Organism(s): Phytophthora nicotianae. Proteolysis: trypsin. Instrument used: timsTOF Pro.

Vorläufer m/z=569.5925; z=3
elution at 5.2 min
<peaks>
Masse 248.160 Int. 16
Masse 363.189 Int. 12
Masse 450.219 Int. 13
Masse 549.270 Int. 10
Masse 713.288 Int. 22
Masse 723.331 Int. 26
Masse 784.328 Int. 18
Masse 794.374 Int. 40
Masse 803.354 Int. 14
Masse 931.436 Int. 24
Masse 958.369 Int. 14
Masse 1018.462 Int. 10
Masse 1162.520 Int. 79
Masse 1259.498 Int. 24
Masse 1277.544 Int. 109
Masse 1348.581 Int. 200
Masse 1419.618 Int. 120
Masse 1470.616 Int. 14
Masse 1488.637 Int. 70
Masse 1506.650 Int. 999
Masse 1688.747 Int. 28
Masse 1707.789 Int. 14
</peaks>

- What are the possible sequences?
  TVSAADGSTHAC[Carbamidomethyl]VSDTK (0.99)

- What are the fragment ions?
  248.160: y2, 363.189: y3, 450.219: y4, 1018.462: y9, 1162.520: y11, 1277.544: y12, 1348.581: y13, 1419.618: y14, 1506.650: y15, 1488.637: y15-H2O

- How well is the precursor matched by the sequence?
  With a calculated m/z of 569.5932, the error comes to -1.2 ppm.

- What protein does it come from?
  Uncharacterized protein (L914_08396, W2NFS7), residues 886 to 902.

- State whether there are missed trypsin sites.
  Count: 0.

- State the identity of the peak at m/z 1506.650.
  The ion y15 gives the peak at m/z 1506.650; it corresponds to the last 15 residues (SAADGSTHACVSDTK), charge 1+.